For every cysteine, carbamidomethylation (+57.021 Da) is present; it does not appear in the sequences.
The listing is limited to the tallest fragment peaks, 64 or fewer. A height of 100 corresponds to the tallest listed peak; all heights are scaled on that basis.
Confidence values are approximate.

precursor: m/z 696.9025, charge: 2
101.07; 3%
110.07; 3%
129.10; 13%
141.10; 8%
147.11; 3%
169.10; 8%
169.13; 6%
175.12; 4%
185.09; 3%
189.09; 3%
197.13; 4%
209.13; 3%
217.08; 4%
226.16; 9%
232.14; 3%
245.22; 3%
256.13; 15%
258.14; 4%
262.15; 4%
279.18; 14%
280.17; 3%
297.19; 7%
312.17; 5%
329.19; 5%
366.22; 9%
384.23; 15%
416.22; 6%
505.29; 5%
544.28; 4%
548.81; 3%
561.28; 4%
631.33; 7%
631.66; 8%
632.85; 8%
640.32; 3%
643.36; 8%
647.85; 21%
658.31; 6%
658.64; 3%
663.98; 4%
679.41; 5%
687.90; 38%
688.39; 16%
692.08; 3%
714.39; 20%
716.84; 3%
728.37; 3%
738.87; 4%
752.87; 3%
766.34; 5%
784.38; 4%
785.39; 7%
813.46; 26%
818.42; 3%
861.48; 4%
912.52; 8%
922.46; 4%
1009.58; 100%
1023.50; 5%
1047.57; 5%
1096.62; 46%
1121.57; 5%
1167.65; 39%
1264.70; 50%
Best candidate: KPASPVVAVQSPGR
Confidence in the match: 99%
PTMs: none
Formula: C61H105N19O18
Calculated mass: 1391.7885 Da
Error: +1.4 ppm
Explained intensity: 77%
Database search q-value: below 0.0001
Measured neutral mass: 1391.790 Da
Order not fixed by the main ion series: none
Peaks accounted for: 175.12 [y1], 232.14 [y2], 329.19 [y3], 416.22 [y4], 544.28 [y5], 643.36 [y6], 714.39 [y7], 813.46 [y8], 912.52 [y9], 1009.58 [y10], 505.29 [y10++], 1096.62 [y11], 548.81 [y11++], 1167.65 [y12], 1264.70 [y13], 632.85 [y13++], 226.16 [b2], 297.19 [b3], 384.23 [b4], 679.41 [b7], 312.17 [y3-NH3], 209.13 [b2-NH3], 279.18 [b3-H2O], 280.17 [b3-NH3], 366.22 [b4-H2O], 687.90 [parent-H2O++], 688.39 [parent-NH3++], 141.10 [internal PA-CO], 169.10 [internal PA], 169.13 [internal PV-CO], 185.09 [internal SP], 197.13 [internal PV], 256.13 [internal PAS], 101.07 [imm. Q]

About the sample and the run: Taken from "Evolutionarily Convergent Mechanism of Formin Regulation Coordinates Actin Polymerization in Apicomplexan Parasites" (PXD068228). This one is from Toxoplasma gondii ME49. The sample: strain: ME49; extract: in-gel tryptic digest. The peptides come from proteins digested with trypsin. What were the spectra measured on? Orbitrap Eclipse.